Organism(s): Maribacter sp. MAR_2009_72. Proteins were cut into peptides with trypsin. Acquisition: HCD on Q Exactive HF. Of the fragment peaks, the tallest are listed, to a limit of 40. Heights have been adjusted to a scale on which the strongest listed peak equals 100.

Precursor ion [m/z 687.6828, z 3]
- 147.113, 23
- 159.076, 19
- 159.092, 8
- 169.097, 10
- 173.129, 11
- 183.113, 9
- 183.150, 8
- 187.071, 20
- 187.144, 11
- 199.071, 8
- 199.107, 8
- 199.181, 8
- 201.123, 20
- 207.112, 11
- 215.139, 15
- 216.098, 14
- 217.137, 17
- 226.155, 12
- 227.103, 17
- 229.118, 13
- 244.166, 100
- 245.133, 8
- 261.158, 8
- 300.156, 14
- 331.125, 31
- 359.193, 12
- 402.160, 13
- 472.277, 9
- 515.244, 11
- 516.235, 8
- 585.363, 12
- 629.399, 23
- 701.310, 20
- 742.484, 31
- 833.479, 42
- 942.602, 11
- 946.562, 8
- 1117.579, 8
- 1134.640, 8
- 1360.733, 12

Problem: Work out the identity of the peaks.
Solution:
147.113 y1 +K
244.166 y2 +P
359.193 y3 +D
472.277 y4 +L
585.363 y5 +L
833.479 y7 +FT
946.562 y8 +L
1134.640 y10 +ST
1360.733 y12 +PE
187.071 b2 +DA
300.156 b3 +I
516.235 b5 +DT
701.310 b7 +NA
226.155 y2-H2O
159.076 a2
169.097 int. AP
187.144 int. TL-CO
199.107 int. PE-CO
201.123 int. ID-CO
215.139 int. TL
227.103 int. PE
229.118 int. ID
261.158 int. LF
402.160 int. DTNA

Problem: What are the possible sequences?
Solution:
* DAIDTNAPESTLFTLLDPK: 99%
Likely co-fragmented peptide: TNDLAGDGTTTATVLAQAIVK (3+), giving b2 216.098, b3 331.125, b5 515.244, y6 629.399, y7 742.484, y9 942.602